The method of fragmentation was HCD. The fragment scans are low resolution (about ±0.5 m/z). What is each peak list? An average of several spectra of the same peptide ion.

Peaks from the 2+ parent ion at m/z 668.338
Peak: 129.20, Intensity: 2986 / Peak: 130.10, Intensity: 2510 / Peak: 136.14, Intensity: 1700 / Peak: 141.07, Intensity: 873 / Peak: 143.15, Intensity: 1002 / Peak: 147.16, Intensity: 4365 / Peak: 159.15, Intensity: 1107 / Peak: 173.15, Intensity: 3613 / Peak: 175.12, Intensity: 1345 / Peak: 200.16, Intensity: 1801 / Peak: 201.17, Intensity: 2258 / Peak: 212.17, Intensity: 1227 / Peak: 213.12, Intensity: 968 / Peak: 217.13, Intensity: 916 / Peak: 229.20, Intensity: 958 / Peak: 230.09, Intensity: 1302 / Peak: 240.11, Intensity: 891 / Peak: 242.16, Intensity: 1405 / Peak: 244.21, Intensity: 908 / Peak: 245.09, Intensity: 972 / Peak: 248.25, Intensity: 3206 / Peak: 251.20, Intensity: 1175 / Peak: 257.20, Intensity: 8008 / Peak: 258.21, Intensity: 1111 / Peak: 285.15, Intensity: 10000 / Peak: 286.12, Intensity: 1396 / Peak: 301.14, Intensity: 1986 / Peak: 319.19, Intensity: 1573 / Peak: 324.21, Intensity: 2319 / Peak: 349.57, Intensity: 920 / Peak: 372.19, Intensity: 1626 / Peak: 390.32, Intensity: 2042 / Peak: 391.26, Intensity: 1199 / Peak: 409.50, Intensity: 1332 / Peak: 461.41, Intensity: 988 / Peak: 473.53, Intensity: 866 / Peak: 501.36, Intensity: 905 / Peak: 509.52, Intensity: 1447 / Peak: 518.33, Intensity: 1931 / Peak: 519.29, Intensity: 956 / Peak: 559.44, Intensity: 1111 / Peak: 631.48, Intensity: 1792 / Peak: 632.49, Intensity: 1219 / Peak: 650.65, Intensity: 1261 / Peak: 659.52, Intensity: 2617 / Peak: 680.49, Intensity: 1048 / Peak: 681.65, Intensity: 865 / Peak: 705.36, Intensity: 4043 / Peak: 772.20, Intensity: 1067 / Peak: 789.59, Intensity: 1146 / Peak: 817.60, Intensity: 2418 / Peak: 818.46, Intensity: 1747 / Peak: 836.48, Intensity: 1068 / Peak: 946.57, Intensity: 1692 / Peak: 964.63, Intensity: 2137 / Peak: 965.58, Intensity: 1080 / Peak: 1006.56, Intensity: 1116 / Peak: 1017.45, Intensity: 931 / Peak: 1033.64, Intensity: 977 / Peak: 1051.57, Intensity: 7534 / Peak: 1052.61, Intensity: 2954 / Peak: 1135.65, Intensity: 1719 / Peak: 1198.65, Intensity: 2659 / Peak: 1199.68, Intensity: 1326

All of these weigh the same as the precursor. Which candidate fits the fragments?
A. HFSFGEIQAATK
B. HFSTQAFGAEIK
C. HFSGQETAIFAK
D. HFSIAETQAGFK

Option: A; peptide: HFSFGEIQAATK.

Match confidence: secure
Assigned peaks:
285.15,b2
257.20,a2
1051.57,y10
147.16,y1
705.36,b6
248.25,y2
129.20,y1-H2O
1052.61,y10 M+1
1198.65,y11
659.52,prec-H2O 2+
817.60,y8
964.63,y9
390.32,y4
518.33,y5
631.48,y6
946.57,b8 or y9-H2O
372.19,b3
319.19,y3
409.50,y8 2+
1199.68,y11 M+1
965.58,y9 M+1
1033.64,y10-H2O
519.29,b4
1017.45,b9
501.36,y5-NH3 or b4-H2O